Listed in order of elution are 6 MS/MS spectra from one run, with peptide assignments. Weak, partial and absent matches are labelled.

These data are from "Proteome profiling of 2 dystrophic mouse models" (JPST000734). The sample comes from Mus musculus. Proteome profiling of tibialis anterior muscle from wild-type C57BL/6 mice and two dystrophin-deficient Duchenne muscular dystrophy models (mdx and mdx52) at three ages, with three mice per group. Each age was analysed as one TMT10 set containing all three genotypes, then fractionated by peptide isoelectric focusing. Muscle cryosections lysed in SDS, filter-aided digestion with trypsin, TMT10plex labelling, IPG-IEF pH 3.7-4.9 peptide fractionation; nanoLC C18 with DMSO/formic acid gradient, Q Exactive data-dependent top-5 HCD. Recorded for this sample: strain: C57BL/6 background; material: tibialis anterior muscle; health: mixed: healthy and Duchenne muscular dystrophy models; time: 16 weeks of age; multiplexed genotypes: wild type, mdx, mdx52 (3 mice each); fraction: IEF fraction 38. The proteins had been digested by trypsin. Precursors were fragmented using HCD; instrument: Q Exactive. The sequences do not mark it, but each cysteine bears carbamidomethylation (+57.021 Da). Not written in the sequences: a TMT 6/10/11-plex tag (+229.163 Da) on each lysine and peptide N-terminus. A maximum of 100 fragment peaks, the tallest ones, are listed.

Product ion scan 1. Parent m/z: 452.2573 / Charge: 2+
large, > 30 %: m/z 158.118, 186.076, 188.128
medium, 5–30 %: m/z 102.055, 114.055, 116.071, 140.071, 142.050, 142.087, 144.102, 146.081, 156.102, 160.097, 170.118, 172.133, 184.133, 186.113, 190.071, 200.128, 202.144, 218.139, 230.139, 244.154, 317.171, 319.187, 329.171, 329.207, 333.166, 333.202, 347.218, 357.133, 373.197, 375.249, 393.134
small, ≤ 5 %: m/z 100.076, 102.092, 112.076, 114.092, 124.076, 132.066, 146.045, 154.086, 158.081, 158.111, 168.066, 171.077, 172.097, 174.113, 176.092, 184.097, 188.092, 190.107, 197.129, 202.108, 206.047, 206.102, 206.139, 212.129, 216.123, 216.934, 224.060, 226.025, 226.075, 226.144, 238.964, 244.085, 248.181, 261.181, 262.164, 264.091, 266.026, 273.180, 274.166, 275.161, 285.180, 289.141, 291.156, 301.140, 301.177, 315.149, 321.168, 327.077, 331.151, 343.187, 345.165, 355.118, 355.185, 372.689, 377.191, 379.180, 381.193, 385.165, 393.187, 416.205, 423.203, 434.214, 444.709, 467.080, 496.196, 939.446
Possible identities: not identified

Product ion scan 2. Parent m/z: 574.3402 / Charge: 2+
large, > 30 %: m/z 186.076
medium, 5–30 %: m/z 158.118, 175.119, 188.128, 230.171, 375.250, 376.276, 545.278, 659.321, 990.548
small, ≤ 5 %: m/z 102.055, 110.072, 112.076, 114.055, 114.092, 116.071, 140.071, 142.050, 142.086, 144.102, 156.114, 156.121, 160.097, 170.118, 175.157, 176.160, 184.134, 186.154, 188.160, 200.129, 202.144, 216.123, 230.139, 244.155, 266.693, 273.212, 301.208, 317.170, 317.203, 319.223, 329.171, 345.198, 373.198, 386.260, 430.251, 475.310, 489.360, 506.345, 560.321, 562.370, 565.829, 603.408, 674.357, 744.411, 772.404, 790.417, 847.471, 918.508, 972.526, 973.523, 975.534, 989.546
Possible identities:
  AEDGGLK - low, 55%
Fragment matches: 102.055: immonium E, 230.171: cleaved tag, 273.212: a(1), 301.208: b(1), 376.276: y(1), 430.251: b(2), 489.360: y(2), 545.278: b(3), 565.829: prec-NH3++, 603.408: y(4), 659.321: b(5), 744.411: a(6), 772.404: b(6), 847.471: y(6)

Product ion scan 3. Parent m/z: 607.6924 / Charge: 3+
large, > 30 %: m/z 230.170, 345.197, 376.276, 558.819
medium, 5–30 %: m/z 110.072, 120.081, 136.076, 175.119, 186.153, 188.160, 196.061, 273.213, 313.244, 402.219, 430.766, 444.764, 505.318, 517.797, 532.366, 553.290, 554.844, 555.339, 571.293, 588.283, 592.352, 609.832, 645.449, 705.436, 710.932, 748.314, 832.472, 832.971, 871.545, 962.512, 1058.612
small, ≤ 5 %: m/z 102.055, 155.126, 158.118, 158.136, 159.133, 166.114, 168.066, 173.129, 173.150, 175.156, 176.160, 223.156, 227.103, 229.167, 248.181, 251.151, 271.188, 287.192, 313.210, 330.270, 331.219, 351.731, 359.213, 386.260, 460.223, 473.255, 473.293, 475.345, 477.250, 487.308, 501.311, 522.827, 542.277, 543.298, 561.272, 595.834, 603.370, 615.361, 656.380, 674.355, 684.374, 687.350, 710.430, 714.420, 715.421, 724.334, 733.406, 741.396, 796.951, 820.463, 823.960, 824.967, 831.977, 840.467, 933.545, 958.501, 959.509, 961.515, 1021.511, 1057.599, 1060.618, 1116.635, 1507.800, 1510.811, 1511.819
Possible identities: no confident match

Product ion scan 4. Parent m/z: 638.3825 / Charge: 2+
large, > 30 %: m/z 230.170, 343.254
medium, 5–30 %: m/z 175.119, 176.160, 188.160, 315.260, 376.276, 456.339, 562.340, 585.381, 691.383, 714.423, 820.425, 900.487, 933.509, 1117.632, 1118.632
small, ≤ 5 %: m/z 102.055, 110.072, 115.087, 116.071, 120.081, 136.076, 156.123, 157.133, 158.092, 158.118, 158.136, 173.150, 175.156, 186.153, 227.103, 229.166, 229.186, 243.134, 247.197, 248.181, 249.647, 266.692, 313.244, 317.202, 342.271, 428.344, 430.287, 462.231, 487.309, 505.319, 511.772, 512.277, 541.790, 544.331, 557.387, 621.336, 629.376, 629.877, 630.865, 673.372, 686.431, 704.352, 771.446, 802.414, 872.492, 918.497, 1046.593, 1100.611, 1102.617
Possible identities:
  LLEEGEK - high, 99%
PTMs: only the fixed ones; Calculated monoisotopic mass: 1274.7488 Da; Error: +1.3 ppm; Matched intensity: 73%
Fragment matches: 102.055: immonium E, 230.170: cleaved tag, 243.134: int. LE, 315.260: a(1), 343.254: b(1), 376.276: y(1), 428.344: a(2), 456.339: b(2), 487.309: y(2)-H2O, 505.319: y(2), 544.331: y(3)-H2O, 557.387: a(3), 562.340: y(3), 585.381: b(3), 629.376: prec-H2O++, 629.877: prec-H2O++ M+1, 673.372: y(4)-H2O, 686.431: a(4), 691.383: y(4), 714.423: b(4), 771.446: b(5), 802.414: y(5)-H2O, 820.425: y(5), 872.492: a(6), 900.487: b(6), 933.509: y(6)

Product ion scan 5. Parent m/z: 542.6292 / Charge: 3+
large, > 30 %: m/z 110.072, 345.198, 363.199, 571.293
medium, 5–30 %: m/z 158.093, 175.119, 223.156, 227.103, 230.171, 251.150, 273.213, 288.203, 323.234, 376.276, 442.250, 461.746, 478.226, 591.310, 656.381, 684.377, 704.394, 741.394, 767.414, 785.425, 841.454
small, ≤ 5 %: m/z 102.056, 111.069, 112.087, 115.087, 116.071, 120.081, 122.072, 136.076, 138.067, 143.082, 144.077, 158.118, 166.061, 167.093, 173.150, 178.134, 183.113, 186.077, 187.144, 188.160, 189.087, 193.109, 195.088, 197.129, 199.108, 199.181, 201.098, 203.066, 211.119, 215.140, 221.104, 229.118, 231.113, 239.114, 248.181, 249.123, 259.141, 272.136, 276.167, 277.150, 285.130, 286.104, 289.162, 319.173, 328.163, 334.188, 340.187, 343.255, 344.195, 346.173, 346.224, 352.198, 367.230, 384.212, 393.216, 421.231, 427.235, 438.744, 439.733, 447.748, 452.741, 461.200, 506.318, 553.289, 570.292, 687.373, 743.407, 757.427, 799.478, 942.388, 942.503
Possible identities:
  DPEITHLIDSTR - high, 99%
PTMs: only the fixed ones; Calculated monoisotopic mass: 1624.8623 Da; Error: +2.1 ppm; Matched intensity: 80%
Fragment matches: 102.056: immonium E, 110.072: immonium H, 112.087: immonium R-NH3, 158.093: y(1)-NH3, 175.119: y(1), 187.144: int. IT-CO, 189.087: int. ST, 197.129: int. IT-H2O, 199.108: int. PE-CO, 203.066: int. DS, 211.119: int. TH-CO, 215.140: int. IT, 221.104: int. TH-H2O, 223.156: int. HL-CO, 227.103: int. PE, 229.118: int. ID, 230.171: cleaved tag, 239.114: int. TH, 251.150: int. HL, 259.141: y(2)-NH3, 276.167: y(2), 334.188: int. ITH-H2O, 340.187: int. PEI, 345.198: b(1), 346.173: y(3)-NH3, 352.198: int. ITH, 363.199: y(3), 421.231: y(7)++, 442.250: b(2), 452.741: b(6)-H2O++, 461.200: y(4)-NH3, 461.746: b(6)++, 478.226: y(4), 571.293: b(3), 591.310: y(5), 656.381: a(4), 684.377: b(4), 687.373: y(6)-NH3, 704.394: y(6), 757.427: a(5), 767.414: b(5)-H2O, 785.425: b(5), 841.454: y(7), 942.503: y(8)

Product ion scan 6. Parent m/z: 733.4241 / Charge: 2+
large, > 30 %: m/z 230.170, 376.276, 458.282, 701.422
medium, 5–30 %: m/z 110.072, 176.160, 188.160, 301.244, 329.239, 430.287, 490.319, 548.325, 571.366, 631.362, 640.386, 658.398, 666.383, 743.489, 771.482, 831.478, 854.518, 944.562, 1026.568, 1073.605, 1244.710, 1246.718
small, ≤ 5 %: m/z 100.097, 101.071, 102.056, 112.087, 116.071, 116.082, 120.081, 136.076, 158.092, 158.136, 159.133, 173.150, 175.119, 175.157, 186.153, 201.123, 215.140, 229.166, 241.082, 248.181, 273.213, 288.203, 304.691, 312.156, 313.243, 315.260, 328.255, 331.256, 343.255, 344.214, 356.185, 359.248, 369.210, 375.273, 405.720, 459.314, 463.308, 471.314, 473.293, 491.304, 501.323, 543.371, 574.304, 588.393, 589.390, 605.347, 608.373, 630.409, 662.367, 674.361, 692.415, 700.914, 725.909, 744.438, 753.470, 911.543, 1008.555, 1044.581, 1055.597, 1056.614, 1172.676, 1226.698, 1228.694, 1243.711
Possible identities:
  VELSLM[Oxidation]GDK - high, 99%
PTMs: oxidation on M6; Calculated monoisotopic mass: 1464.8264 Da; Error: +5.0 ppm; Matched intensity: 73%
Fragment matches: 102.056: immonium E, 230.170: cleaved tag, 301.244: a(1), 329.239: b(1), 359.248: y(1)-NH3, 376.276: y(1), 430.287: a(2), 458.282: b(2), 473.293: y(2)-H2O, 491.304: y(2), 543.371: a(3), 548.325: y(3), 571.366: b(3), 631.362: y(4)-CH4SO, 640.386: b(4)-H2O, 658.398: b(4), 701.422: prec-CH4SO++, 743.489: a(5), 753.470: b(5)-H2O, 771.482: b(5), 831.478: y(6)-CH4SO, 854.518: b(6)-CH4SO, 911.543: b(7)-CH4SO, 944.562: y(7)-CH4SO, 1008.555: y(7), 1026.568: b(8)-CH4SO, 1073.605: y(8)-CH4SO